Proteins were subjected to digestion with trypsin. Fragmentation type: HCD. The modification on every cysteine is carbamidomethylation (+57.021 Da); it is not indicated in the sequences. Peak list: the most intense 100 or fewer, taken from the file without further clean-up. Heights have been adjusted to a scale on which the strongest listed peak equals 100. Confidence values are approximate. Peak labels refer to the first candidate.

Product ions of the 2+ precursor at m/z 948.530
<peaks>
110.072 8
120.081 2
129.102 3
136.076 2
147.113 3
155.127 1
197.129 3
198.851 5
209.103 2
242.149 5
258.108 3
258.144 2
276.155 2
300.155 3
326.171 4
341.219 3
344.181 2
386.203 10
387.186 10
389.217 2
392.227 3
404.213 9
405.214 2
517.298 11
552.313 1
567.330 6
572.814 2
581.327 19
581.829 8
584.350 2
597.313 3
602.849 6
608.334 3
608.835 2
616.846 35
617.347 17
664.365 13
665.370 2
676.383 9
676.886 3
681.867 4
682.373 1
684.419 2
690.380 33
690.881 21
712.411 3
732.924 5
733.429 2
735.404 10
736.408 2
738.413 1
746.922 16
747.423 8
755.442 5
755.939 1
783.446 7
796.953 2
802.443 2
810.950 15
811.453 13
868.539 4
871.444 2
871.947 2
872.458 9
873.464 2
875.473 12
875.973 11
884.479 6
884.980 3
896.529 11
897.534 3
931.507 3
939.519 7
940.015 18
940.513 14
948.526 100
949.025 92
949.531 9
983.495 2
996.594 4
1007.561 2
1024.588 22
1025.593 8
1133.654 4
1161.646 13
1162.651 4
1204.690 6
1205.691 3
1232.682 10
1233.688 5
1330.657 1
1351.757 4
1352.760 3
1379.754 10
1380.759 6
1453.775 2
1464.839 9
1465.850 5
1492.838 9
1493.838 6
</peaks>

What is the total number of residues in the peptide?
16 residues long.

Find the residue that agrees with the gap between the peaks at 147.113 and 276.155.
The two peaks differ by 129.042; this matches glutamate (E), residue mass 129.043.

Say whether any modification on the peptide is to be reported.
None.

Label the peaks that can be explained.
y1 = 147.113, y2 = 276.155, y3 = 404.213, y4 = 517.298, y5 = 664.365, y6 = 735.404, y7 = 872.458, b5 = 584.350, b6 = 712.411, b7 = 783.446, b8 = 896.529, b9 = 1024.588, b10 = 1161.646, b10^2 = 581.327, b11 = 1232.682, b11^2 = 616.846, b12 = 1379.754, b12^2 = 690.380, b13 = 1492.838, b13^2 = 746.922, b14^2 = 810.950, b15^2 = 875.473, y1-H2O = 129.102, y2-H2O = 258.144, y3-H2O = 386.203, y3-NH3 = 387.186, y8-NH3 = 983.495, b9-NH3 = 1007.561, b10-NH3^2 = 572.814, b11-NH3^2 = 608.334, b12-NH3^2 = 681.867, b13-NH3^2 = 738.413, b14-NH3^2 = 802.443, a6 = 684.419, a8 = 868.539, a9 = 996.594, a10 = 1133.654, a11 = 1204.690, a12 = 1351.757, a13 = 1464.839, parent-H2O^2 = 939.519, parent-NH3^2 = 940.015, parent^2 = 948.526, int(HA) = 209.103, int(LQ) = 242.149, int(QE) = 258.108, int(FIQ) = 389.217, imm H = 110.072, imm F = 120.081, y3+i = 405.214, b10^2+i = 581.829, b11-NH3^2+i = 608.835, b11^2+i = 617.347, y5+i = 665.370, b12-NH3^2+i = 682.373, b12^2+i = 690.881, y6+i = 736.408, b13^2+i = 747.423, b14^2+i = 811.453, y7+i = 873.464, b15^2+i = 875.973, b8+i = 897.534, parent-NH3^2+i = 940.513, parent^2+i = 949.025, parent^2+2i = 949.531, b9+i = 1025.593, b10+i = 1162.651, a11+i = 1205.691, b11+i = 1233.688, a12+i = 1352.760, b12+i = 1380.759, a13+i = 1465.850, b13+i = 1493.838

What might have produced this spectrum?
RISINQALQHAFIQEK (confidence 99%)

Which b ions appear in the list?
b5, b6, b7, b8, b9, b10, b11, b12, b13, b14 and b15.

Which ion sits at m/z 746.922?
m/z 746.922 is labelled b13^2, which refers to the first 13 residues (RISINQALQHAFI), charge 2+.